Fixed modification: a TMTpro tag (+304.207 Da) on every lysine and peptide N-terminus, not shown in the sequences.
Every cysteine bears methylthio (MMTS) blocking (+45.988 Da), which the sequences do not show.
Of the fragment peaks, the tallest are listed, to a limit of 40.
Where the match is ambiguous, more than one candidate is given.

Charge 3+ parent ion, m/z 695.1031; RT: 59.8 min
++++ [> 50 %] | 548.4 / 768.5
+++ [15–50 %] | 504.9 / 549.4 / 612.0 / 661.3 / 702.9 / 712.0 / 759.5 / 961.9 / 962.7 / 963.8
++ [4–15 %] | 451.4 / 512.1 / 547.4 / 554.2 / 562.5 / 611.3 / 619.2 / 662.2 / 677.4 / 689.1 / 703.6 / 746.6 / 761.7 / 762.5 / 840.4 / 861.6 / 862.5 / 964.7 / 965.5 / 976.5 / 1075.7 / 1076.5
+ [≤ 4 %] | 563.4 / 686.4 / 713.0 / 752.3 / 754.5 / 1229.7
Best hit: VKGDVDVTLPK (0.95)
Mods: only the fixed ones; Formula: C76[13C]21H166N16[15N]6O26; Intensity explained: 72%; Bonds covered: 8 of 10; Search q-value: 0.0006; Species: Homo sapiens; Measured neutral mass: 2082.287 Da; Residues whose order the peaks leave open: K2-D4
Fragment assignments: 451.4 y1 | 504.9 b4(2+) | 548.4 y2 | 549.4 y2 isotope | 554.2 b5(2+) | 612.0 b6(2+) | 661.3 b7(2+) or y3 | 689.1 precursor-18(3+) | 702.9 b8-18(2+) | 712.0 b8(2+) | 759.5 b9-18(2+) | 762.5 y4 | 768.5 b9(2+) | 840.4 y10(2+) | 861.6 y5 | 862.5 y5 isotope | 976.5 y6 | 1075.7 y7 | 1076.5 y7 isotope

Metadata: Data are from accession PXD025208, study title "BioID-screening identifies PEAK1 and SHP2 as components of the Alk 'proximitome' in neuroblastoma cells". The sample was sourced from Homo sapiens. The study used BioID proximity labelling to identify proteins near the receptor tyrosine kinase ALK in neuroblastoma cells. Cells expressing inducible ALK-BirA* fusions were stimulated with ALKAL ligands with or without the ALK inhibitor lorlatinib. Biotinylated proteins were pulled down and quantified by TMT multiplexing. Recorded for this sample: strain: neuroblastoma cell line expressing inducible ALK-BirA*; material: cells; extract: streptavidin pull-down of biotinylated proteins. The sample was digested using trypsin. Acquisition: CID on Orbitrap Fusion Lumos. Fragments were measured at unit resolution, so match them within 0.5 m/z.